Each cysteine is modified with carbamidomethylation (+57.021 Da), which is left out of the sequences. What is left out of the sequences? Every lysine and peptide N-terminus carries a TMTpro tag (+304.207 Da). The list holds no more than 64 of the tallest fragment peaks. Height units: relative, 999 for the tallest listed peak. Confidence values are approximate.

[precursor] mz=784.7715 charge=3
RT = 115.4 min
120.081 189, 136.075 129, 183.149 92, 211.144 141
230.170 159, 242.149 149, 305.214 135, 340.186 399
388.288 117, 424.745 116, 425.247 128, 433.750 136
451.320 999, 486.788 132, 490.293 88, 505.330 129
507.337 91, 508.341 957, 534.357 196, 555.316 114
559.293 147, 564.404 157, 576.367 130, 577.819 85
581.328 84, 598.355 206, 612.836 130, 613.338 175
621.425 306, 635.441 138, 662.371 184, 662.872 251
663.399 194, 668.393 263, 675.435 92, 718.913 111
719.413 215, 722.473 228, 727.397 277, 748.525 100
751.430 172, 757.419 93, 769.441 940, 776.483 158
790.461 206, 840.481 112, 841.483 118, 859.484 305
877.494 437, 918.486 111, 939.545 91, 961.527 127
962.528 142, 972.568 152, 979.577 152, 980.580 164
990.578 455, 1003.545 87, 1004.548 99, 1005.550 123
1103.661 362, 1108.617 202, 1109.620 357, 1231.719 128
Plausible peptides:
* SIYTPLELQYIEM[Oxidation]K (prob. 0.99)
Modified residues: oxidation on M13
Molecular formula: C96[13C]14H176N18[15N]4O31S
Theoretical neutral mass: 2351.2944 Da
Precursor mass error: -0.7 ppm
Matched intensity: 41%
Cleavages seen: 10 of 13
Protein: DNA mismatch repair protein Msh3 (MSH3, P20585)
Taxon: Homo sapiens
Peaks accounted for: 451.32 (y1) | 598.36 (y2) | 727.40 (y3) | 840.48 (y4) | 1003.55 (y5) | 505.33 (b2) | 668.39 (b3) | 769.44 (b4) | 979.58 (b6) | 1108.62 (b7) | 534.36 (y2-CH4SO) | 581.33 (y2-NH3) | 663.40 (y3-CH4SO) | 776.48 (y4-CH4SO) | 939.55 (y5-CH4SO) | 751.43 (b4-H2O) | 340.19 (int(PLE)) | 136.08 (immonium Y) | 305.21 (whole tag) | 841.48 (y4 isotope) | 980.58 (b6 isotope) | 1004.55 (y5 isotope) | 1005.55 (y5 2nd isotope)

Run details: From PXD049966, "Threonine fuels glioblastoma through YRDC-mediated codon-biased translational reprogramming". The analysed material came from Homo sapiens. Recorded for this sample: strain: GSC456; material: glioblastoma stem cells; health: glioblastoma; fraction: 04. The digest was prepared with trypsin. Fragmentation by HCD; spectra measured on Orbitrap Fusion Lumos.